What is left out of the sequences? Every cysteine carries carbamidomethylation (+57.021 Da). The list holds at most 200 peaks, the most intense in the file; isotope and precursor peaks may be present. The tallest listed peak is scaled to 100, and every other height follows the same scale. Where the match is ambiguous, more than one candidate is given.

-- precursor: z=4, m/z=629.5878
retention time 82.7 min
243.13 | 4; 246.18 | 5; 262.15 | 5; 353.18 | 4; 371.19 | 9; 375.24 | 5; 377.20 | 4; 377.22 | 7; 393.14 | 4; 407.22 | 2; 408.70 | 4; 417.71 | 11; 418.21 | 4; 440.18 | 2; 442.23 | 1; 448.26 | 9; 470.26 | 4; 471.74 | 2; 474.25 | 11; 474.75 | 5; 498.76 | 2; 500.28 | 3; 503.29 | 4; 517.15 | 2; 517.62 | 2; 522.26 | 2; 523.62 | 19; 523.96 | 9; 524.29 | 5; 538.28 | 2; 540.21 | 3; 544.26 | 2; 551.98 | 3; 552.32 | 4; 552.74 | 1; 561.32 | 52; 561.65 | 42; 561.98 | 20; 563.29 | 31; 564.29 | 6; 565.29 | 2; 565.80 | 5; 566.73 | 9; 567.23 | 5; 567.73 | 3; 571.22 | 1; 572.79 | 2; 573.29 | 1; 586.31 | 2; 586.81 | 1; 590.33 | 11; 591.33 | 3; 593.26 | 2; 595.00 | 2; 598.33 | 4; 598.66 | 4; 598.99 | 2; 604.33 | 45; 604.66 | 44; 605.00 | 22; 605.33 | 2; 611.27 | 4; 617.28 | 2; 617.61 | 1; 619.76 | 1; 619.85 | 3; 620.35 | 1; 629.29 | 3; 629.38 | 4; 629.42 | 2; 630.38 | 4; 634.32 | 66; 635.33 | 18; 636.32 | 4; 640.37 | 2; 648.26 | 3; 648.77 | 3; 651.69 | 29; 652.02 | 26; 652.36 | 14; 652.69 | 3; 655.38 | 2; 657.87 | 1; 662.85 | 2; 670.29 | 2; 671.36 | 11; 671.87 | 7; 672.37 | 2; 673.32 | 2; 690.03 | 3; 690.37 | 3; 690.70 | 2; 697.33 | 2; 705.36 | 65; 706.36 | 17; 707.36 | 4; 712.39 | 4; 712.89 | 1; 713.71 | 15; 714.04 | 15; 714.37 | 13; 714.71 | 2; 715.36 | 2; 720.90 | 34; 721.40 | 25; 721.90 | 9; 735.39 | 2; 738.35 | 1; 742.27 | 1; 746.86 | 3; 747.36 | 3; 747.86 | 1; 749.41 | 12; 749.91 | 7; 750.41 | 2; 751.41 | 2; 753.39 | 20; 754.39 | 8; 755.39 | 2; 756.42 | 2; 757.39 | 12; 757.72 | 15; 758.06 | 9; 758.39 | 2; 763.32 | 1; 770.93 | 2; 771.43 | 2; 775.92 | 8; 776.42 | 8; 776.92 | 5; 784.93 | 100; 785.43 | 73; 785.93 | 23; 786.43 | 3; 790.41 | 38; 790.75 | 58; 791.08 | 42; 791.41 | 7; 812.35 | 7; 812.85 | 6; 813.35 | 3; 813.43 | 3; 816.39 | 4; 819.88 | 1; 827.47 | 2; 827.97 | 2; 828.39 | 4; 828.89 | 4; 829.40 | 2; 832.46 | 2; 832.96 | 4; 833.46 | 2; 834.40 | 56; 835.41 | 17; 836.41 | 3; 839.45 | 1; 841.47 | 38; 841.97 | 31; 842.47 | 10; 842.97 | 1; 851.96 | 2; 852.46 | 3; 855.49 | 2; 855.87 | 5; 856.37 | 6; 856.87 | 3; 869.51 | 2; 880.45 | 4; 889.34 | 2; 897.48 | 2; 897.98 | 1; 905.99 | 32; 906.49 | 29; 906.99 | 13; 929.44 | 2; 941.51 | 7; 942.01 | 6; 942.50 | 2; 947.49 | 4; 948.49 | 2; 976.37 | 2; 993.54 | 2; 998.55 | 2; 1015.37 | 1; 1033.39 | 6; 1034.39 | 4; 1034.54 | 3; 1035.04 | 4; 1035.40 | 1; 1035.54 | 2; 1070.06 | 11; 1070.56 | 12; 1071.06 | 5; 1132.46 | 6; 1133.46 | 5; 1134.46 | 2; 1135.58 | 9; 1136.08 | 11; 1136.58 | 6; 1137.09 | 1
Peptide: MNNALGLVETKGLVGAIEAADAMVK
Reliability: firm, 99%
Formula: C108H187N29O35S2; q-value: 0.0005
Peak labels:
784.93 → b16++
785.43 → a8
634.32 → y6
705.36 → y7
834.40 → y8
841.47 → b17++
720.90 → b14++
905.99 → b18++
841.97 → b17++ isotope
563.29 → y5
906.49 → b18++ isotope
721.40 → b14++ isotope
635.33 → y6 isotope
835.41 → y8 isotope
706.36 → y7 isotope
906.99 → b18++ 2nd isotope
1070.56 → b22++ isotope
749.41 → b15++
1136.08 → b23++ isotope
417.71 → y8++
1070.06 → b22++
671.36 → b13++
474.25 → y9++
842.47 → b17++ 2nd isotope
371.19 → internal GAIE
448.26 → y4
1135.58 → b23++
721.90 → b14++ 2nd isotope
776.42 → b16-H2O++ isotope
775.92 → b16-H2O++
941.51 → b19++
377.22 → y3
671.87 → b13++ isotope
749.91 → b15++ isotope
564.29 → y5 isotope
942.01 → b19++ isotope
1136.58 → b23++ 2nd isotope
1071.06 → b22++ 2nd isotope
776.92 → b16-H2O++ 2nd isotope
474.75 → y9++ isotope
246.18 → y2
243.13 → internal IE
816.39 → y8-H2O
832.96 → b17-NH3++
418.21 → y8++ isotope
947.49 → y9
1035.04 → b21++ isotope
712.39 → b14-NH3++
353.18 → y7++
408.70 → y8-H2O++
707.36 → y7 2nd isotope
786.43 → a8 isotope
836.41 → y8 2nd isotope
813.43 → b8
852.46 → y17++ isotope
1034.54 → b21++
832.46 → b17-H2O++
750.41 → b15++ 2nd isotope
538.28 → y11++
697.33 → b7-NH3
586.31 → b11++
672.37 → b13++ 2nd isotope
948.49 → y9 isotope
662.85 → b13-NH3++
544.26 → b5
833.46 → b17-NH3++ isotope
565.29 → y5 2nd isotope
897.48 → b18-NH3++
851.96 → y17++
1035.54 → b21++ 2nd isotope
842.97 → b17++ 3rd isotope
897.98 → b18-NH3++ isotope
712.89 → b14-NH3++ isotope
1137.09 → b23++ 3rd isotope

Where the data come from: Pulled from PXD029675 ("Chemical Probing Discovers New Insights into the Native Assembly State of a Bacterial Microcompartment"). The specimen is from Salmonella enterica subsp. enterica serovar Typhimurium str. LT2. Sample conditions: strain: LT2; treatment: DSSO cross-linker. The proteins were cleaved with trypsin. Recorded with CID fragmentation (instrument: Orbitrap Fusion Lumos).